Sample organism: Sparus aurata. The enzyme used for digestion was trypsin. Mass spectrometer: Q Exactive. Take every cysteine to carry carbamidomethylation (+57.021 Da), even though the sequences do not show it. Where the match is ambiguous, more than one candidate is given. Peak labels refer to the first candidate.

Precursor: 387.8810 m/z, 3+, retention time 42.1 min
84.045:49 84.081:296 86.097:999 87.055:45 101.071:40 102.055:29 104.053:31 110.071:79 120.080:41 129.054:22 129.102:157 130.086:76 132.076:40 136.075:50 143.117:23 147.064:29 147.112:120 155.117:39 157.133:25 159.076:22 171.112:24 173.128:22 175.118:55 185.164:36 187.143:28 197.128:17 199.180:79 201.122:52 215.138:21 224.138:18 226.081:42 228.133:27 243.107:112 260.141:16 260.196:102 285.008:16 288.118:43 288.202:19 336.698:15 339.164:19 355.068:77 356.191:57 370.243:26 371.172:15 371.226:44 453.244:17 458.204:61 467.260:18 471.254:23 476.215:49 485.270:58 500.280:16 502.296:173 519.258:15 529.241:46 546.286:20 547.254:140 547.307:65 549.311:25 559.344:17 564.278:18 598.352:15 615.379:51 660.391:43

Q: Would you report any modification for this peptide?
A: No, none to report.

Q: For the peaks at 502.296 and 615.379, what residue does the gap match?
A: The residue matching the gap of 113.083 is leucine or isoleucine (L/I), residue mass 113.084.

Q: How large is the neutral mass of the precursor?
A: Using (m/z − 1.00728) × 3, the mass is 1160.621 Da.

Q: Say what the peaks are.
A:
* 147.112 = y1 +K
* 260.196 = y2 +L
* 502.296 = y4 +NQ
* 615.379 = y5 +L
* 260.141 = b2 +KM
* 476.215 = b4 +ES
* 547.254 = b5 +A
* 129.102 = y1-H2O
* 130.086 = y1-NH3
* 370.243 = y3-H2O
* 371.226 = y3-NH3
* 485.270 = y4-NH3
* 598.352 = y5-NH3
* 371.172 = b3-H2O
* 458.204 = b4-H2O
* 529.241 = b5-H2O
* 519.258 = a5
* 159.076 = int(SA)
* 228.133 = int(LN)
* 243.107 = int(NQ)
* 288.118 = int(ESA)
* 356.191 = int(LNQ)
* 84.045 = Imm-E-H2O
* 84.081 = Imm-K-NH3
* 86.097 = Imm-L/I
* 87.055 = Imm-N
* 101.071 = Imm-Q
* 102.055 = Imm-E
* 104.053 = Imm-M

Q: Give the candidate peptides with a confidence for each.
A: KMESALNQLK
How sure: 0.99

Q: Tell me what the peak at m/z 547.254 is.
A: Peak m/z 547.254 -> b5: the first 5 residues (KMESA), charge 1+.

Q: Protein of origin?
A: Transaldolase (TALDO1, A0A671TRA6), residues 11 to 20.

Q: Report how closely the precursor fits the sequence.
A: The calculated value is m/z 387.8814, and the resulting error is -1.0 ppm.